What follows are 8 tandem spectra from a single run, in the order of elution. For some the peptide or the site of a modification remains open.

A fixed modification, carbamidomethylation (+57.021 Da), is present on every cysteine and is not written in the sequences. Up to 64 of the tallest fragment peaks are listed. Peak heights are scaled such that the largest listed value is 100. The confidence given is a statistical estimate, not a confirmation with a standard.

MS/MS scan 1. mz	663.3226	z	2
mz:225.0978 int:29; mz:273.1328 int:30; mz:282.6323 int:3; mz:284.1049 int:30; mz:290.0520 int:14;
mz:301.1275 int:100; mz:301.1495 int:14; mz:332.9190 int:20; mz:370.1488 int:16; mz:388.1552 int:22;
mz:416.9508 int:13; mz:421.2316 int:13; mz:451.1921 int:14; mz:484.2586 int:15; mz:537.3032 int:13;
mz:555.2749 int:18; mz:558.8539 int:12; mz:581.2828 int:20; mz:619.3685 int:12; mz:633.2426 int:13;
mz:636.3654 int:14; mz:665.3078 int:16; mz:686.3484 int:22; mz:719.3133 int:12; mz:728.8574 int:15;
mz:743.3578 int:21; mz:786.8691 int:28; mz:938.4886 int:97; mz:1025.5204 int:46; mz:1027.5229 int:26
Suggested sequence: YHSPVGPFHER
Probability correct: 0.60
Not ruled out: other, probability 0.40
Precursor neutral mass: 1324.631 Da
Peaks accounted for: y8 = 938.4886, y9 = 1025.5204, b2 = 301.1275, b3 = 388.1552, b3-H2O = 370.1488, a2 = 273.1328, internal HS = 225.0978

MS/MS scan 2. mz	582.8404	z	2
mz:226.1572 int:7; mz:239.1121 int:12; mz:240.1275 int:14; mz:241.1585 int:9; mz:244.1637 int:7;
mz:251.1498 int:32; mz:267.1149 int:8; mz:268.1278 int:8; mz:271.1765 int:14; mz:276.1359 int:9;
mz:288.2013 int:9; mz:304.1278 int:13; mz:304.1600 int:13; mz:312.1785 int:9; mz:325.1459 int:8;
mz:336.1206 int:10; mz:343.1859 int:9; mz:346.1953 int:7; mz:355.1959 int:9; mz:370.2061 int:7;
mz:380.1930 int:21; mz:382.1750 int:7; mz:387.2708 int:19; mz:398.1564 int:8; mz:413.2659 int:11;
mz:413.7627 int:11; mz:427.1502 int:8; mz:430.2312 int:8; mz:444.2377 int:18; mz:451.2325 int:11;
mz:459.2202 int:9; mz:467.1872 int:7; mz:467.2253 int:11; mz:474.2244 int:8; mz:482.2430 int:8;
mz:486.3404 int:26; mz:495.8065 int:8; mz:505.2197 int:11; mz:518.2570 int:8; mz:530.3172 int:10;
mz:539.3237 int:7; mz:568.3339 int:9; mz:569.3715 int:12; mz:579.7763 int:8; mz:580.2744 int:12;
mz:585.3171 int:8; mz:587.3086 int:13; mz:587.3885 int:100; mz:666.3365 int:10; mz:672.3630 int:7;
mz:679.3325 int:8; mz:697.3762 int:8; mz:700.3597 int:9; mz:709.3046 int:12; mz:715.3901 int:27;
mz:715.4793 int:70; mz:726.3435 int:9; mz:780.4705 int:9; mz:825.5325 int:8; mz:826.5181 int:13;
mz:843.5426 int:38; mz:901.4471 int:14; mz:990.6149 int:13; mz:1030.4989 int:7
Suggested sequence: SSFQKTVVLR
Probability correct: 0.99
Mass error: -0.0 ppm
Bonds covered: 8 of 9
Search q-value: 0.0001
Precursor neutral mass: 1163.666 Da
Peaks accounted for: y2 = 288.2013, y3 = 387.2708, y4 = 486.3404, y5 = 587.3885, y6 = 715.4793, y7 = 843.5426, y8 = 990.6149, y8^2 = 495.8065, y9^2 = 539.3237, b6 = 679.3325, y2-NH3 = 271.1765, y5-H2O = 569.3715, y7-H2O = 825.5325, y7-NH3 = 826.5181, y7-H2O^2 = 413.2659, y7-NH3^2 = 413.7627, y9-H2O^2 = 530.3172, b3-H2O = 304.1278, b8-H2O^2 = 430.2312, internal FQ = 276.1359

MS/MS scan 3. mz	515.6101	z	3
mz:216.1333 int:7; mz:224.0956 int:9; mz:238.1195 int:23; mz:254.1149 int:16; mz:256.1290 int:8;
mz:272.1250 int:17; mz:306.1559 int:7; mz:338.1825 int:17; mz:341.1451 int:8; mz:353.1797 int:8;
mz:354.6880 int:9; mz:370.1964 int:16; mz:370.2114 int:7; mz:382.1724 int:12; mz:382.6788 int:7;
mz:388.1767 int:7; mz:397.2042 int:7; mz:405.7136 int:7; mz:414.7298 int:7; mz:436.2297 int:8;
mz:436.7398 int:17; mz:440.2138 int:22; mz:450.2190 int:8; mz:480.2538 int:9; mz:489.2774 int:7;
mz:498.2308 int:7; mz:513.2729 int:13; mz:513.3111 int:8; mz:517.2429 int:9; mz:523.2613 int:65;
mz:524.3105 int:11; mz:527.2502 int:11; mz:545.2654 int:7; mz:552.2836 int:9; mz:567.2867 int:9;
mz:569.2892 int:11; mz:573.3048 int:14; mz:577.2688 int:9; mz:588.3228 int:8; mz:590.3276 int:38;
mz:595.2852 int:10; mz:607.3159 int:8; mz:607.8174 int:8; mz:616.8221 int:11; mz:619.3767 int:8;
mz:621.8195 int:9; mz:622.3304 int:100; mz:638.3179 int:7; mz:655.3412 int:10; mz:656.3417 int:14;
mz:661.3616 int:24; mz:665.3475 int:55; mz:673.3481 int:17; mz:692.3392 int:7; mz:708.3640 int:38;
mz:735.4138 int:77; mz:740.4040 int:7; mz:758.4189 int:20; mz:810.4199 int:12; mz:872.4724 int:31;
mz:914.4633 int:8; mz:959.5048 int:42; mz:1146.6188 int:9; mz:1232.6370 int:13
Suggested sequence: KSPSSVSHLVSNFR
Probability correct: 0.99
Mass error: -1.4 ppm
Bonds covered: 9 of 13
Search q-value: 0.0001
Precursor neutral mass: 1543.808 Da
Peaks accounted for: y3 = 436.2297, y4 = 523.2613, y5 = 622.3304, y6 = 735.4138, y7 = 872.4724, y7^2 = 436.7398, y8 = 959.5048, y8^2 = 480.2538, y10^2 = 573.3048, y11 = 1232.6370, y11^2 = 616.8221, y12^2 = 665.3475, b2 = 216.1333, b7 = 673.3481, y11-H2O^2 = 607.8174, y12-H2O^2 = 656.3417, b6-NH3 = 569.2892, b7-H2O = 655.3412, internal SPS-H2O = 254.1149, internal SPS = 272.1250, internal SHL = 338.1825, internal PSSVSH = 595.2852

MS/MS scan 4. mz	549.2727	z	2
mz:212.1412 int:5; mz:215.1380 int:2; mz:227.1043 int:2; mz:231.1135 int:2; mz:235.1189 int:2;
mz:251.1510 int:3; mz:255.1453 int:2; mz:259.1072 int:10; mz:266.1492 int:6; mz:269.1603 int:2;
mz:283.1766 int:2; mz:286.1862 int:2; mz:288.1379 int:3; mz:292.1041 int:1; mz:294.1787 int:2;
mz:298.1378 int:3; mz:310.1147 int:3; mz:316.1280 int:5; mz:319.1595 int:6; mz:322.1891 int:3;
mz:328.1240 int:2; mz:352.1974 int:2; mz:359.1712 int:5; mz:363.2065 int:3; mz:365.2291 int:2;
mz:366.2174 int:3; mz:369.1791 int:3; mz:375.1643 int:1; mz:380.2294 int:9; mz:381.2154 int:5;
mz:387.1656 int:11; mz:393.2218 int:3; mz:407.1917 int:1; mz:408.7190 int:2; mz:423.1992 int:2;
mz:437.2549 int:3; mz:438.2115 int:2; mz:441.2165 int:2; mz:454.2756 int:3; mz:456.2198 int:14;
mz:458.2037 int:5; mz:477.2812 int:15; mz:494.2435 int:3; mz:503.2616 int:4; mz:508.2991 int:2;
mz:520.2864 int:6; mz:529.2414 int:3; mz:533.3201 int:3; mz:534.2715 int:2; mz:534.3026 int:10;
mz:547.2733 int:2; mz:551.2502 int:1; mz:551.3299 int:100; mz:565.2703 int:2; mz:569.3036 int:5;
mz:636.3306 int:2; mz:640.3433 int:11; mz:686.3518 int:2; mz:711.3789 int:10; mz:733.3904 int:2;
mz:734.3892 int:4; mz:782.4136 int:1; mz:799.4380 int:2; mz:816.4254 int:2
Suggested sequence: (pyro)-QFGAAAIHGDK
Probability correct: 0.99
Mass error: +0.6 ppm
Bonds covered: 7 of 10
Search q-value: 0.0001
Precursor neutral mass: 1096.531 Da
Peaks accounted for: y3 = 319.1595, y4 = 456.2198, y5 = 569.3036, y6 = 640.3433, y7 = 711.3789, y8 = 782.4136, b2 = 259.1072, b3 = 316.1280, b4 = 387.1656, b5 = 458.2037, b6 = 529.2414, y4-H2O = 438.2115, a2 = 231.1135, a3 = 288.1379, a4 = 359.1712, internal HGD = 310.1147, internal AIH = 322.1891, internal AAIH = 393.2218, internal IHGD = 423.1992

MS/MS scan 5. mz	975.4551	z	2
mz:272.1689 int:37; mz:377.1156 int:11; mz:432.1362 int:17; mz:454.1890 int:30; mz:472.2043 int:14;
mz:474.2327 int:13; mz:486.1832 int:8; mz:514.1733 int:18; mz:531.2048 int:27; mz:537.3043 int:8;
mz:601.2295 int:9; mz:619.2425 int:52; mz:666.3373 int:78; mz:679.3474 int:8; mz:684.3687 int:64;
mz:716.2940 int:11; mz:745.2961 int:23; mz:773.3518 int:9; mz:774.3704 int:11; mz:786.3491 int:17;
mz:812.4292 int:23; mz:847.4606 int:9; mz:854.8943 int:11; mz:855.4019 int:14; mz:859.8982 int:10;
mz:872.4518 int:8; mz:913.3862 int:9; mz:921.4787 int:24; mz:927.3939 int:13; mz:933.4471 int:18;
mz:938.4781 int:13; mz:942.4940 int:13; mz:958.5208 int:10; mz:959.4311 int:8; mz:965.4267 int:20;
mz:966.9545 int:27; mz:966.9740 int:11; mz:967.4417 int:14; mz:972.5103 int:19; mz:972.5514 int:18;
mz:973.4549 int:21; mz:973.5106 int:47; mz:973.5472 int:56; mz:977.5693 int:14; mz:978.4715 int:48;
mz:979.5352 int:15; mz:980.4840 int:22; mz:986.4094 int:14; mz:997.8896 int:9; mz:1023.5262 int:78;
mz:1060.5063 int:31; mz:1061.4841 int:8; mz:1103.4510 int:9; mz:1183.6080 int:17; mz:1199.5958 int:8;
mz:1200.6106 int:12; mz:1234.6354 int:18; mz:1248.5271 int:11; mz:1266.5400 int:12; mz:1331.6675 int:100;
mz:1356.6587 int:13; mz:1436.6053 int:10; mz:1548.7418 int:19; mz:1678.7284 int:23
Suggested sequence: EINDM(ox)PPNPNQPLSDPR
Probability correct: 0.99
Mass error: +0.4 ppm
Bonds covered: 8 of 16
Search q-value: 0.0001
Precursor neutral mass: 1948.896 Da
Peaks accounted for: y2 = 272.1689, y4 = 474.2327, y6 = 684.3687, y7 = 812.4292, y9 = 1023.5262, y11 = 1234.6354, y12 = 1331.6675, y12^2 = 666.3373, b4 = 472.2043, b5 = 619.2425, b6 = 716.2940, b8 = 927.3939, b11 = 1266.5400, b15 = 1678.7284, b4-H2O = 454.1890, b5-H2O = 601.2295, b11-H2O = 1248.5271, prec-NH3^2 = 966.9545, internal NDM(ox) = 377.1156

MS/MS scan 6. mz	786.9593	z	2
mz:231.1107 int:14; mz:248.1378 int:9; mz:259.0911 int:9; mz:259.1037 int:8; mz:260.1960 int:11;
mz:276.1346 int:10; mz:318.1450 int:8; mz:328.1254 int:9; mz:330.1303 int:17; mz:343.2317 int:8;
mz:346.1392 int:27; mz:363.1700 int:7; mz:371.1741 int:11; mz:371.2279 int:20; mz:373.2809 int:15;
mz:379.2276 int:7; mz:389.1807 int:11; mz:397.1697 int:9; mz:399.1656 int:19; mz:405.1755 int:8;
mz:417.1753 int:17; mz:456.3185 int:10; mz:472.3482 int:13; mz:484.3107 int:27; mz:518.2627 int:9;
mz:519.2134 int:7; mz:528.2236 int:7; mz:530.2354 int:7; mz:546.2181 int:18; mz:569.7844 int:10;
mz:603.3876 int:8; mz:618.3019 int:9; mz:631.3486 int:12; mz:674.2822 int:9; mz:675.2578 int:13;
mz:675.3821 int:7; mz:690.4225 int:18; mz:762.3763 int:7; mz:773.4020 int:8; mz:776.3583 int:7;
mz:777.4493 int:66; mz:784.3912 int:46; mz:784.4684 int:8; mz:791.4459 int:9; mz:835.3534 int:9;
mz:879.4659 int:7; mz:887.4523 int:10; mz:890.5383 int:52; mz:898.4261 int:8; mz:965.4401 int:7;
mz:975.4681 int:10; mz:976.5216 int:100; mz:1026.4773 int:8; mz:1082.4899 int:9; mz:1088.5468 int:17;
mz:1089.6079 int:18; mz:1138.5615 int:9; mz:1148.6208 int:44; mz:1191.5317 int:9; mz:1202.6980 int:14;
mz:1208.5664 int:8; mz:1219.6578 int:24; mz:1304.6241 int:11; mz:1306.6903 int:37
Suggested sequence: LSGIIIPGFASTQLR
Probability correct: 0.90
Mass error: +0.3 ppm
Bonds covered: 5 of 14
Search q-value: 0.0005
Precursor neutral mass: 1571.904 Da
Peaks accounted for: y6 = 675.3821, y8 = 879.4659, y9 = 976.5216, y10 = 1089.6079, y11 = 1202.6980, b4 = 371.2279, b5 = 484.3107, a4 = 343.2317, a5 = 456.3185

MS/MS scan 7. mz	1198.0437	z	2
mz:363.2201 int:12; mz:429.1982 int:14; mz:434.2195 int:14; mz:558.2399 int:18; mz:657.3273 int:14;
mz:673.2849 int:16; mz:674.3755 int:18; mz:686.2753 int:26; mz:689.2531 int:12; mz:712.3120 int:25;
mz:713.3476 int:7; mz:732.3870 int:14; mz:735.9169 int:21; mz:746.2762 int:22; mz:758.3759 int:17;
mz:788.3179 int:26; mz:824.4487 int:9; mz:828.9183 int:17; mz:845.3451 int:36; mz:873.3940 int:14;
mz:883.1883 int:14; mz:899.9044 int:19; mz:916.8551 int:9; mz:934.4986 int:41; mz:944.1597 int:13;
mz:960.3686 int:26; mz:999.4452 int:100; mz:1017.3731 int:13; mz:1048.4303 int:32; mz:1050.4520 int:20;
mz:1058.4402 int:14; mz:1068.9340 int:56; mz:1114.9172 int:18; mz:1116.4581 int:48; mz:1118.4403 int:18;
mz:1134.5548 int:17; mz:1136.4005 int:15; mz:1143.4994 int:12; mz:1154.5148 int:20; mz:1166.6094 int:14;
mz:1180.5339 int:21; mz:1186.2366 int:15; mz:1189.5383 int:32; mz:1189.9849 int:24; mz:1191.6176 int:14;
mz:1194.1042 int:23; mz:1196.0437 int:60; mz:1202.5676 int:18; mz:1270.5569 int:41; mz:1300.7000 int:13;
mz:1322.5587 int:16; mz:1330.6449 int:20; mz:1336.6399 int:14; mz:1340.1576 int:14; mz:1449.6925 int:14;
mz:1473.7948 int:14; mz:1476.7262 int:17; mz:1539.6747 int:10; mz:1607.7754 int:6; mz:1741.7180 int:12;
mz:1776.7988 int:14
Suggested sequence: LPSMEDDPYYSYPNLFTSQK
Probability correct: 0.60
Not ruled out: other, probability 0.40
Precursor neutral mass: 2394.073 Da
Peaks accounted for: y8 = 934.4986, y13 = 1607.7754, b6 = 673.2849, b7 = 788.3179, b9 = 1048.4303, y11-NH3 = 1330.6449, prec-NH3^2 = 1189.5383

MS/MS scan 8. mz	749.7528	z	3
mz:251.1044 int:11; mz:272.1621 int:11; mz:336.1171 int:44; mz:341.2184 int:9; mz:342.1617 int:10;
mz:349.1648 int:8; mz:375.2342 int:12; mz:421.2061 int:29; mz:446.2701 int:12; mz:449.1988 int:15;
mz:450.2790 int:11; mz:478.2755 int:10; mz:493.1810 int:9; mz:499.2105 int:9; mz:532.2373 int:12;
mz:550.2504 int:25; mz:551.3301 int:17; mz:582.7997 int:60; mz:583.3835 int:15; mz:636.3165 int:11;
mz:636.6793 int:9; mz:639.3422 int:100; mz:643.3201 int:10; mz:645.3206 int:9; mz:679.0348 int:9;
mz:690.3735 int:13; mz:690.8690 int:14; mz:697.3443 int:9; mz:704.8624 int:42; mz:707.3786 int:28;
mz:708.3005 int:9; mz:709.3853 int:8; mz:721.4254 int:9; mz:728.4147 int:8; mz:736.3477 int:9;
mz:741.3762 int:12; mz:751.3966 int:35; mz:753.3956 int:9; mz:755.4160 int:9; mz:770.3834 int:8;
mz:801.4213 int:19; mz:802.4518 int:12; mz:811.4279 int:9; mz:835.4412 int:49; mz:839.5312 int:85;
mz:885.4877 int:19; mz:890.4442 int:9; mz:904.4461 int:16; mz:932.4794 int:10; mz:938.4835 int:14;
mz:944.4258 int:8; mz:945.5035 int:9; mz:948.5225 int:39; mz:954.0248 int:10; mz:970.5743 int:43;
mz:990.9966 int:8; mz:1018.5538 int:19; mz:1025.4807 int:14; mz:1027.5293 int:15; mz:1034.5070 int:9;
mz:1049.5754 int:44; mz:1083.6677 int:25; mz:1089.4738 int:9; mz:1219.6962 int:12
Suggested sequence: IVGAHFFSPAHLMPLLEIVR
Probability correct: 0.85
Not ruled out: other, probability 0.15
Mass error: -1.4 ppm
Bonds covered: 8 of 19
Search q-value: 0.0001
Precursor neutral mass: 2246.237 Da
Peaks accounted for: y7 = 839.5312, y8 = 970.5743, y9 = 1083.6677, y15^2 = 885.4877, y16^2 = 954.0248, y18^3 = 679.0348, b4 = 341.2184, b5 = 478.2755, b10 = 1027.5293, b11^2 = 582.7997, b12^2 = 639.3422, b13^2 = 704.8624, b14^2 = 753.3956, y16-NH3^2 = 945.5035, b9-H2O = 938.4835, a5 = 450.2790

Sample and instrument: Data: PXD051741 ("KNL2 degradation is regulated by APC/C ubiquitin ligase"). Species of origin: Arabidopsis thaliana. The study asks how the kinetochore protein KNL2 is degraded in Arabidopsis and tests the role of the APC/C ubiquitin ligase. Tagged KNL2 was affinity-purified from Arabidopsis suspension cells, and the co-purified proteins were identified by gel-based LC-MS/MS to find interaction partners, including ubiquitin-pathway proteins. Sample conditions: extract: IgG bead affinity purification, in-gel tryptic digest. The digest was prepared with trypsin. Spectra from maXis.